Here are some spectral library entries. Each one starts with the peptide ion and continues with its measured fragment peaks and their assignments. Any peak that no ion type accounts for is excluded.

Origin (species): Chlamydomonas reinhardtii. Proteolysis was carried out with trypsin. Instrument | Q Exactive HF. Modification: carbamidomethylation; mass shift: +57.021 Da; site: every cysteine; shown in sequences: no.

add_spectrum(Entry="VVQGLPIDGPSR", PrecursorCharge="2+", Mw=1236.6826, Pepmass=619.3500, m_z=np.array([171.149, 175.119, 299.172, 384.225, 416.226, 531.251, 724.364, 741.388, 911.495, 1022.524, 1039.558]), i=np.array([33, 38, 43, 31, 326, 51, 31, 999, 371, 120, 193]), assignment=["a2+", "y1+", "internal QGL", "b4+", "y4+", "y5+", "y7-NH3+", "y7+", "y9+", "y10-NH3+", "y10+"])
Match confidence: near certain, 99%